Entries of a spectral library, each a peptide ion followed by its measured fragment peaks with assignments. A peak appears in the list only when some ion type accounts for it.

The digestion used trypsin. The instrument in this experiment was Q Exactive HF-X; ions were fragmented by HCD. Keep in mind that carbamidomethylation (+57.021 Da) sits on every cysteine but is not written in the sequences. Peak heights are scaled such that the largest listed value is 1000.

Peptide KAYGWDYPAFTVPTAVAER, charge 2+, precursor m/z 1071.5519
159.0934[48] Imm-W
175.1213[116] y1
345.1959[53] b3-H2O
359.1385[43] int(GWD)
363.2080[101] b3
375.2037[104] y3
407.1765[41] int(YGW)
420.2281[50] b4
522.2054[98] int(YGWD)
578.3173[66] a5
606.3123[163] b5
703.3283[55] b6-H2O
721.3397[372] b6
743.4144[491] y7
842.4833[101] y8
856.4081[107] a7
884.4042[377] b7
943.5328[186] y9
1052.4924[52] b9
1062.5422[103] parent-H2O^2+
1090.6049[113] y10
1161.6425[85] y11
1199.5735[45] b10
1258.6952[1000] y12
1399.6809[120] b12
1421.7606[330] y13
1536.7882[184] y14
1722.8813[48] y15
1779.8940[74] y16
Match probability: 99%

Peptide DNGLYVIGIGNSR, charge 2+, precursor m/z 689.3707
136.0776[460] Imm-Y
158.0947[120] y1-NH3
175.1215[129] y1
230.0803[342] b2
262.1547[102] y2
269.0917[106] b3-H2O
285.1599[93] int(NGL)
287.1025[940] b3
372.1920[196] a4
383.1597[160] b4-NH3
400.1876[244] b4
433.2194[353] y4
546.2259[147] b5-NH3
546.3109[115] y5
563.2531[109] b5
603.3290[1000] y6
645.2953[115] b6-NH3
716.4160[846] y7
815.4857[655] y8
978.5486[867] y9
Match probability: 99%

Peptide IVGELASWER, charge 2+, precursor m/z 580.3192
175.1213[141] y1
185.1673[809] a2
187.0734[36] int(GE)
213.1627[274] b2
270.1846[66] b3
286.1433[58] int(VGE)
300.1593[60] int(GEL)
399.2299[61] b4
490.2473[35] y3
577.2809[130] y4
648.3159[230] y5
761.4041[228] y6
890.4458[55] y7
947.4702[1000] y8
1046.5330[191] y9
Match probability: 99%